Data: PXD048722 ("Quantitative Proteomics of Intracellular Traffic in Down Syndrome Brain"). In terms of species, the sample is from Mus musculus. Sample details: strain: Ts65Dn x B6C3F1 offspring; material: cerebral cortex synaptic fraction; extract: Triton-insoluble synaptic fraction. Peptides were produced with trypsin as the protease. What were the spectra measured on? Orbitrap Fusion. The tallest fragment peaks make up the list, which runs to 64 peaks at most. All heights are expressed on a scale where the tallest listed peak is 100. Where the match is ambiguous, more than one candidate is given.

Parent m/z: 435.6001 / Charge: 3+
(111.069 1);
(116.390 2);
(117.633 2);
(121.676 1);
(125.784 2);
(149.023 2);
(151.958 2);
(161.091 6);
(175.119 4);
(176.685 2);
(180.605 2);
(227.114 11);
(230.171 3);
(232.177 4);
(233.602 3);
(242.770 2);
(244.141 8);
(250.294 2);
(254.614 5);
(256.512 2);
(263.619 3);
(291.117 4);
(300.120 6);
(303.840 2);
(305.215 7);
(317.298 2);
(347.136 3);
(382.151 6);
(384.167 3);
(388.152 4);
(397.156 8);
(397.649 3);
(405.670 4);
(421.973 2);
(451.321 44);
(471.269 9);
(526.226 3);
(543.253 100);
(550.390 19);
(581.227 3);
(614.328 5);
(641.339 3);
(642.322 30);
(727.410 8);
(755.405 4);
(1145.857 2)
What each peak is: 451.321 (y1 +K(tmtpro)) | 550.390 (y2 +V) | 244.141 (b2 +SR) | 543.253 (b5 +PSD) | 642.322 (b6 +V) | 755.405 (b7 +I) | 227.114 (b2-NH3) | 526.226 (b5-NH3) | 263.619 (b5-NH3^2) | 614.328 (a6) | 727.410 (a7) | 300.120 (internal-PSD) | 305.215 (tag ion)
Best match: SRPSDVIVK(tmtpro) (99%)
Mods: a TMTpro tag on K9; Molecular formula: C51[13C]7H102N14[15N]2O17; Intensity explained: 71%; Bonds covered: 5 of 8; Protein match: Astrotactin-1 (Astn1, Q61137); Position in protein: 1142-1150; Organism: Mus musculus; Precursor neutral mass: 1303.778 Da